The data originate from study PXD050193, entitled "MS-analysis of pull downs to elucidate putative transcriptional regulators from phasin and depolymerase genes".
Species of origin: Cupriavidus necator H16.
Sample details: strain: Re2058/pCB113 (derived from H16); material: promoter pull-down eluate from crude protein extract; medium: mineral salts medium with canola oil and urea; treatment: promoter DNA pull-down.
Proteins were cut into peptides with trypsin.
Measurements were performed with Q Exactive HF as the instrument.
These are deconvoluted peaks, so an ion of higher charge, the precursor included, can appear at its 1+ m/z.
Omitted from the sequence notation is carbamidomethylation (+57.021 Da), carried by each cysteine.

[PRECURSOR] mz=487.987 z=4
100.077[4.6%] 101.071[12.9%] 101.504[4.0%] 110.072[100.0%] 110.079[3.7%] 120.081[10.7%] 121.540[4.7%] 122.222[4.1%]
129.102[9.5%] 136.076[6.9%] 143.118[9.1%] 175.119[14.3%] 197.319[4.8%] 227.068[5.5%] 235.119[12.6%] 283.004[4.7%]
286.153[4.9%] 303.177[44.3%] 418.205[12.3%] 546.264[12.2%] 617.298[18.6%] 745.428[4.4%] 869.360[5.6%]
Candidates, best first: {"HPDYDAAVHNIVAQDQR": "fairly high"}
Modified residues: none; Molecular formula: C83H125N27O28; Calculated mass: 1947.9187 Da; Share of listed intensity explained: 76%; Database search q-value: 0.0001; Neutral mass: 1947.919 Da; Residues the ladder does not order: H1-P2, D3-V12
Peak labels:
100.077[4.6%] [unassigned] 101.071[12.9%] [Q immonium] 101.504[4.0%] [unassigned] 110.072[100.0%] [H immonium] 110.079[3.7%] [unassigned] 120.081[10.7%] [unassigned] 121.540[4.7%] [unassigned] 122.222[4.1%] [unassigned]
129.102[9.5%] [unassigned] 136.076[6.9%] [Y immonium] 143.118[9.1%] [unassigned] 175.119[14.3%] [y1+] 197.319[4.8%] [unassigned] 227.068[5.5%] [unassigned] 235.119[12.6%] [b2+] 283.004[4.7%] [unassigned]
286.153[4.9%] [y2-NH3+] 303.177[44.3%] [y2+] 418.205[12.3%] [y3+] 546.264[12.2%] [y4+] 617.298[18.6%] [y5+] 745.428[4.4%] [unassigned] 869.360[5.6%] [unassigned]